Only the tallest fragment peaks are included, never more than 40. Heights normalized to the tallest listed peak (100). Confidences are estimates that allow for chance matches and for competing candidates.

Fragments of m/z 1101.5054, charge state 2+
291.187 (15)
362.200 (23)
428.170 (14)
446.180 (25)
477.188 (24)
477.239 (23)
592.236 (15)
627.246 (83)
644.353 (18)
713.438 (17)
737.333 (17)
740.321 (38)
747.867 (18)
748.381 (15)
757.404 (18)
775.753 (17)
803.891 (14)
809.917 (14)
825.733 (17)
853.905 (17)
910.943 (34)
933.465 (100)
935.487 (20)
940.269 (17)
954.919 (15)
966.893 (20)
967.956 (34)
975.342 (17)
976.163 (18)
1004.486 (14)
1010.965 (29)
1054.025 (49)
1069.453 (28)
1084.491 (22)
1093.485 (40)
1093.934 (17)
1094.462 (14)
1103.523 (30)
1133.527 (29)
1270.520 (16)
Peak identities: 627.25 = y5 | 740.32 = y6 | 1069.45 = y9 | 933.47 = b9 | 1004.49 = b10 | 1133.53 = b11 | 1010.97 = b19^2
Proposed sequence: AKTAFDDAIAELDTLNEDSY (90%)
Mods: none; Elemental formula: C95H144N22O38; Monoisotopic mass: 2201.0012 Da; Error: -2.2 ppm; Matched intensity: 32%; Cleavages seen: 6 of 19; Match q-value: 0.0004; Protein: 14-3-3 protein gamma (YWHAG, P61981); Residues the ladder does not order: A1-I9, L12-T14, N16-S19

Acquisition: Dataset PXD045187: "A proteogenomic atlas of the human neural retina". The biological source of the sample is Homo sapiens. Retina homogenised, reduced/alkylated, in-solution digestion with trypsin, chymotrypsin or LysC+AspN; Evosep One C18 (30 samples/day), timsTOF Pro 2, positive mode dda-PASEF. The sample: material: neural retina; clinical group: healthy (no visual impairment). Proteolysis was carried out with chymotrypsin. Measured on timsTOF Pro 2.